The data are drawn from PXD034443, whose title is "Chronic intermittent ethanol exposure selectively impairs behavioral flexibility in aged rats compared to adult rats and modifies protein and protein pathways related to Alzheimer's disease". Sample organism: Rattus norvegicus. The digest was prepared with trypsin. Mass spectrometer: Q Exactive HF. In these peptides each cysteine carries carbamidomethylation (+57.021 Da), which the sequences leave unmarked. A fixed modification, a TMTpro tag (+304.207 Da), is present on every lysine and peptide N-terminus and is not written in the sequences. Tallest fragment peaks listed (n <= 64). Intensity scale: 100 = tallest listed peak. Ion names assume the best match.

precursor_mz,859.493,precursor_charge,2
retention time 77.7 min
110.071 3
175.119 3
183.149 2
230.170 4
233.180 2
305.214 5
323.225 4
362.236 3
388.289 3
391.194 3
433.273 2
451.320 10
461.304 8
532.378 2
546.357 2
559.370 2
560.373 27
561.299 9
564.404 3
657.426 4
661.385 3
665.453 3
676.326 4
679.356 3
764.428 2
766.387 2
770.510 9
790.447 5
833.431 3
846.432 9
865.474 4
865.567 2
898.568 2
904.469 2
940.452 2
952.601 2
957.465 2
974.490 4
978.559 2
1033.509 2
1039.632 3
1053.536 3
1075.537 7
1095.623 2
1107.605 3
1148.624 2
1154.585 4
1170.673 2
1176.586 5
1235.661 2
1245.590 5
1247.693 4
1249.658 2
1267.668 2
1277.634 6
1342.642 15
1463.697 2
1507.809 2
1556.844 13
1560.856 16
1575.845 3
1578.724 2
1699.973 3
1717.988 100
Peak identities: 1717.99 -> p, 451.32 -> y1, 305.21 -> tag ion, 1154.59 -> b8, 665.45 -> y3, 362.24 -> b1, 1039.63 -> y7, 1053.54 -> b7, 564.40 -> y2, 679.36 -> b3, 1170.67 -> y8, 940.45 -> b6, 1267.67 -> b9, 766.39 -> b4, 952.60 -> y6, 865.57 -> y5, 1249.66 -> b9-H2O
Match: GWMSSSLTLK
Assignment confidence: very likely
Elemental formula: C65[13C]14H130N14[15N]4O21S; Calculated monoisotopic mass: 1716.9730 Da; Bond coverage: 9 of 9; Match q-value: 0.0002; Species: Rattus norvegicus; Neutral mass: 1716.971 Da; Stretches of unproven order: none